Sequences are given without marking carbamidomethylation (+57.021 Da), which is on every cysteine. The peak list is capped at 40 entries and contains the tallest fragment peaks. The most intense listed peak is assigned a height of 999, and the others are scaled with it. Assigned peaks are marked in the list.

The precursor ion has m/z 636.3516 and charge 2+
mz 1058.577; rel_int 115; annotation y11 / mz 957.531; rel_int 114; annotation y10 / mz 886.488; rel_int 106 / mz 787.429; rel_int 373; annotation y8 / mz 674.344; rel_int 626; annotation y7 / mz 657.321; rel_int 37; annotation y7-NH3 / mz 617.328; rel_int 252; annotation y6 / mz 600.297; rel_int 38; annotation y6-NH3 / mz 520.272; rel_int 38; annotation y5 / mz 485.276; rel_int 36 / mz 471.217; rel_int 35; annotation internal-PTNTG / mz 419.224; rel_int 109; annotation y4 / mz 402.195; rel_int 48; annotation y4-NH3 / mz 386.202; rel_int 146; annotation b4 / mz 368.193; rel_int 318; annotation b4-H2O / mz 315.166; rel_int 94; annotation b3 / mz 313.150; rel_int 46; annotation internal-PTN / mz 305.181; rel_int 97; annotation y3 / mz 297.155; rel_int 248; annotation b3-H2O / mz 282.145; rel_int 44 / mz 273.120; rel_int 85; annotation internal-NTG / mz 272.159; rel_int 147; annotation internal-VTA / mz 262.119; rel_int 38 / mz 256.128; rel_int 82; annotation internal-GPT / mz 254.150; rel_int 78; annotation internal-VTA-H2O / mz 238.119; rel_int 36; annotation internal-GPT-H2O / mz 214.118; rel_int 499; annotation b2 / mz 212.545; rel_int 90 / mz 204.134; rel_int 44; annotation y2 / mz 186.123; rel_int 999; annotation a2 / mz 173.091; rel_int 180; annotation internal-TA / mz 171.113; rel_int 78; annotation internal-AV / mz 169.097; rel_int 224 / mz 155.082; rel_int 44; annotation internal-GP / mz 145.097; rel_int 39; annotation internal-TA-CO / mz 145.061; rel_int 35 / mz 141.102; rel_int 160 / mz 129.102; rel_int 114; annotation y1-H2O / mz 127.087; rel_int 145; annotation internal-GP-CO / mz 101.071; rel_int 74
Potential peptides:
1) NVTAVLGPTNTGK (0.99)
Molecular formula: C54H94N16O19 | Calculated mass: 1270.6881 Da | Mass error: +0.4 ppm | Explained intensity: 87% | Bond coverage: 10 of 12 | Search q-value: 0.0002 | Observed mass: 1270.689 Da | Order taken from the database: N1-V2, G12-K13

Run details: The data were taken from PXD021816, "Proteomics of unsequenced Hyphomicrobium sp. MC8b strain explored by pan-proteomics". The biological material was derived from Hyphomicrobium sp. MC8b. Sample conditions: strain: MC8b; material: cells; medium: mineral minimal medium; time: exponential phase; genome: PRJEB40967. The enzyme used for digestion was trypsin. The instrument in this experiment was Q Exactive HF.